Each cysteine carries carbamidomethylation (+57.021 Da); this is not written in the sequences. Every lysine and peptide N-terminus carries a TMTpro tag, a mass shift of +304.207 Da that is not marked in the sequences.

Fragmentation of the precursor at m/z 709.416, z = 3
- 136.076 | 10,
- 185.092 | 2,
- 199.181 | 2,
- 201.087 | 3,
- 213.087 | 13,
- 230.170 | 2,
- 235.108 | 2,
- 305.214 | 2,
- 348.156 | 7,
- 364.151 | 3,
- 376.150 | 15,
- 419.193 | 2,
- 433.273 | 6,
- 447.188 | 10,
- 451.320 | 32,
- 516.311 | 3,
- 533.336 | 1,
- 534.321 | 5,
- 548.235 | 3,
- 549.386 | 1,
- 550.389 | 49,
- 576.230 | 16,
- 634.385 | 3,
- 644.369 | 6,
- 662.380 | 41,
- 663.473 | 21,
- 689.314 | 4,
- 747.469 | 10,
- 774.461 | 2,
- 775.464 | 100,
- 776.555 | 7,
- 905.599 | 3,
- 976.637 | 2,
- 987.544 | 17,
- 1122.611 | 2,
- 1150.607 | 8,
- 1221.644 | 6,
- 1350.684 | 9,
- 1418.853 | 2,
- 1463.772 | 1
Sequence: QTQIPDYAELIVK (prob. 99%)
PTMs: only the fixed ones
Theoretical neutral mass: 2125.2280 Da
Explained intensity: 94%
Source protein: Neurofibromin (Nf1, P97526)
Order taken from the database: P5-D6
Annotated peaks: y1 (451.32), y2 (550.39), y3 (663.47), y4 (776.56), y5 (905.60), y6 (976.64), b1 (433.27), b2 (534.32), b3 (662.38), b4 (775.46), b6 (987.54), b7 (1150.61), b8 (1221.64), b9 (1350.68), b10 (1463.77), b2-H2O (516.31), b3-H2O (644.37), a3 (634.39), a4 (747.47), a7 (1122.61), int. PD-CO (185.09), int. AE (201.09), int. PD (213.09), int. YA (235.11), int. YAE (364.15), int. PDY (376.15), int. PDYA (447.19), int. PDYAE (576.23), int. PDYAEL (689.31), immonium Y (136.08), tag ion (305.21)

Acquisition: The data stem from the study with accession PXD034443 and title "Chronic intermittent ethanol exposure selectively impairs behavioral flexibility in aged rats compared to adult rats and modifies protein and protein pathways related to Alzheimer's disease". Biological source: Rattus norvegicus. Experimental condition: material: hippocampus; time: young adult (8 weeks old at start); tmt mix: ethanol gavage and water gavage rats; fraction: 3. The proteins had been digested by trypsin. The mass spectrometer used for acquisition was Q Exactive HF.